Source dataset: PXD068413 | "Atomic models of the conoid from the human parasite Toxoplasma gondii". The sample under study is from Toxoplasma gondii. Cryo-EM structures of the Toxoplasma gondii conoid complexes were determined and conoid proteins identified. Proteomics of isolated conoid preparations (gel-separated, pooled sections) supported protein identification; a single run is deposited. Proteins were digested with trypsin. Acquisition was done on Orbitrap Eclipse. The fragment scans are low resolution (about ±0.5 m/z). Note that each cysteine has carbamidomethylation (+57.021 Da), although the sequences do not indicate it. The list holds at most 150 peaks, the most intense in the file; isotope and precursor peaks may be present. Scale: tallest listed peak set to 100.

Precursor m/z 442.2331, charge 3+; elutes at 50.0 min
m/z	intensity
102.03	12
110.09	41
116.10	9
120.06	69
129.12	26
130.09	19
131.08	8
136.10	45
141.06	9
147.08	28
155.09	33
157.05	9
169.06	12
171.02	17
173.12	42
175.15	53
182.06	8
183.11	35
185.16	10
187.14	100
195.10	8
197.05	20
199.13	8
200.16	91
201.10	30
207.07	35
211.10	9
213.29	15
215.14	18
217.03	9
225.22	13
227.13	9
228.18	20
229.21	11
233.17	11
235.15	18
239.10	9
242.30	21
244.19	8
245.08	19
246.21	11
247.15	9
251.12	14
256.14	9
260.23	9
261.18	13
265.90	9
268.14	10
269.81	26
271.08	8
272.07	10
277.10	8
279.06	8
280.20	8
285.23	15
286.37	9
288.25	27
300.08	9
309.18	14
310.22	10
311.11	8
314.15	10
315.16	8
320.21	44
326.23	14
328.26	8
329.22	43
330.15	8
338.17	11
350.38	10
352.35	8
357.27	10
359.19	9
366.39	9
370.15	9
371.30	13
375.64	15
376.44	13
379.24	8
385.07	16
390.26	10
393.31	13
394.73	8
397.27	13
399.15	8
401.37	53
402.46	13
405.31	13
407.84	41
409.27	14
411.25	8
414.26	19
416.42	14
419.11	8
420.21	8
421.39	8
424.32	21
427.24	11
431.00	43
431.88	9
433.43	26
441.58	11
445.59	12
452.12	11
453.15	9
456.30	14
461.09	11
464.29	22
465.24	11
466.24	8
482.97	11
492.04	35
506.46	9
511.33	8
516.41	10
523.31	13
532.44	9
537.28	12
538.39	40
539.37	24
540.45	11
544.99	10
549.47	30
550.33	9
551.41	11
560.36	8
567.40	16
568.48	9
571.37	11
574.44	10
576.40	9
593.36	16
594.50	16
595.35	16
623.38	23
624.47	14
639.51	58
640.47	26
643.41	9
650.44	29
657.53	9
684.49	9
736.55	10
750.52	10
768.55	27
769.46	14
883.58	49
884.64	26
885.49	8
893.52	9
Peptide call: NLDVDETHLLR
Confidence: 99%
Modifications: none; Chemical formula: C56H93N17O20; Calculated mass: 1323.6783 Da; Mass error: -0.6 ppm; Explained intensity: 26%; Backbone bonds with an ion: 9 of 10; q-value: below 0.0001; Protein match: Aquarius, putative (TGME49_314410, S8G2P7); Species: Toxoplasma gondii; Observed mass: 1323.677 Da; Order not shown by the fragments: N1-L2
Annotated peaks: 110.09 immonium H, 175.15 y1, 200.16 a2, 228.18 b2, 279.06 b5^2, 288.25 y2, 320.21 y5^2, 326.23 b3-NH3, 328.26 y8^3, 401.37 y3, 402.46 y3 isotope, 424.32 b4-H2O, 492.04 y8^2, 538.39 y4, 549.47 y9^2, 639.51 y5, 640.47 y5 isotope, 768.55 y6, 769.46 y6 isotope, 883.58 y7, 884.64 y7 isotope